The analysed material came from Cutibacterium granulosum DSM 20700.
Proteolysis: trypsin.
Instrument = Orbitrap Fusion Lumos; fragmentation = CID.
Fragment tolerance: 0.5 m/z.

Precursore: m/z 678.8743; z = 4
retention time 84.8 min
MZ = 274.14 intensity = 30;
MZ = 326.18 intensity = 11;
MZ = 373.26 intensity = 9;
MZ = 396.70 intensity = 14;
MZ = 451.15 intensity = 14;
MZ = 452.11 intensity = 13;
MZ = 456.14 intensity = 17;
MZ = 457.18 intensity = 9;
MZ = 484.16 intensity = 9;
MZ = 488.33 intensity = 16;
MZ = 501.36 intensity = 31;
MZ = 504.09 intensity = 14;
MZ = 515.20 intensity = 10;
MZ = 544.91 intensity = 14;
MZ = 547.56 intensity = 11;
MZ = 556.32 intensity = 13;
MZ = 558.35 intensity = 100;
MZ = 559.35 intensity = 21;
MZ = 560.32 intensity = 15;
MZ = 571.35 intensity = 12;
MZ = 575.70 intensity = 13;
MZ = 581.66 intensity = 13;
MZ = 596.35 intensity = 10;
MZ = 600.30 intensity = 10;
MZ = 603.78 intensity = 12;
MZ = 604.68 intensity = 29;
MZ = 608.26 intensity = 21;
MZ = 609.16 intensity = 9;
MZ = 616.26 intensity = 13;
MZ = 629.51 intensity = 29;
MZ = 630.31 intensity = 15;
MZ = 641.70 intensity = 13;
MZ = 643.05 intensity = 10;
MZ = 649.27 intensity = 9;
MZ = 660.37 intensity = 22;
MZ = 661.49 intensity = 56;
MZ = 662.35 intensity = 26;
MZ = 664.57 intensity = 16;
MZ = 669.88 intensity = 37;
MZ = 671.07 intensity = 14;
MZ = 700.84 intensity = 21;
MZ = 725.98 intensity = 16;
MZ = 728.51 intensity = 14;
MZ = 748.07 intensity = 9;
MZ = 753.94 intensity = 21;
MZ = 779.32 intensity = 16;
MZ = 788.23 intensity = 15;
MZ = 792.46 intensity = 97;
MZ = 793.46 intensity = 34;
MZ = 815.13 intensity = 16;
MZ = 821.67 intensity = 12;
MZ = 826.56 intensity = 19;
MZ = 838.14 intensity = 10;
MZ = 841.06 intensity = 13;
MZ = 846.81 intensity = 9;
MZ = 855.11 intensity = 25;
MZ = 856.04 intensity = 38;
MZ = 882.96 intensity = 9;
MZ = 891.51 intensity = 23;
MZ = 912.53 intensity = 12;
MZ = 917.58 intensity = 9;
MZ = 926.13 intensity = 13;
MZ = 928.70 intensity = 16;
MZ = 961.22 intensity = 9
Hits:
1. RGDAHSGDLALIIGFGAGLVYAGQVVR [near certain]
Chemical formula: C121H194N36O35; Calculated mass: 2711.4507 Da; Intensity explained: 38%; Observed mass: 2711.468 Da
Labelled peaks: 274.14 [y(2)]; 373.26 [y(3)]; 501.36 [y(4)]; 558.35 [y(5)]; 559.35 [y(5) 13C]; 596.35 [a(6)]; 629.51 [y(6)]; 630.31 [y(6) 13C]; 779.32 [b(8)-NH3]; 792.46 [y(7)]; 793.46 [y(7) 13C]; 826.56 [b(17)^2+]; 855.11 [b(18)^2+]; 891.51 [y(8)]; 961.22 [b(20)^2+]